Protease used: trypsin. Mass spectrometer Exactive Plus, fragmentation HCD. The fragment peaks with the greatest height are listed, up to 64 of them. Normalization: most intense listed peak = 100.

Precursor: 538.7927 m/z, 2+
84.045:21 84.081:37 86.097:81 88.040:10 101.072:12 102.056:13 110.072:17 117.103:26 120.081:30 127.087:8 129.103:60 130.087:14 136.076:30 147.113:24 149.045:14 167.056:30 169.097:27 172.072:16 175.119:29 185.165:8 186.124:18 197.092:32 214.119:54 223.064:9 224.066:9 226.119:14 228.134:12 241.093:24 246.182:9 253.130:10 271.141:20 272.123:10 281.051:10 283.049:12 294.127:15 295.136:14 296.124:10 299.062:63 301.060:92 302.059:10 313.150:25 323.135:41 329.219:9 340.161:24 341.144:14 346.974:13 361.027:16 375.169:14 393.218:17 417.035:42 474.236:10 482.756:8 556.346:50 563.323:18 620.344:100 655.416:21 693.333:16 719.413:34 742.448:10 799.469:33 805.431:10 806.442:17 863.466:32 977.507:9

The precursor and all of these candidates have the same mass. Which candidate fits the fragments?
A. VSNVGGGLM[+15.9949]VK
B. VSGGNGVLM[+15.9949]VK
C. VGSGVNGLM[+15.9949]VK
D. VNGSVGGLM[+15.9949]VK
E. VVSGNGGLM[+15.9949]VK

VNGSVGGLM[+15.9949]VK (D).

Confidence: 0.99
Ions assigned:
147.113 → y1
246.182 → y2
393.218 → y3
563.323 → y5
620.344 → y6
719.413 → y7
806.442 → y8
863.466 → y9
977.507 → y10
214.119 → b2
271.141 → b3
129.103 → y1-H2O
130.087 → y1-NH3
329.219 → y3-CH4SO
556.346 → y6-CH4SO
655.416 → y7-CH4SO
742.448 → y8-CH4SO
799.469 → y9-CH4SO
197.092 → b2-NH3
253.130 → b3-H2O
340.161 → b4-H2O
341.144 → b4-NH3
186.124 → a2
228.134 → internal-GGL
375.169 → internal-GGLM[+15.9949]
84.081 → imm(K-NH3)
86.097 → imm(L/I)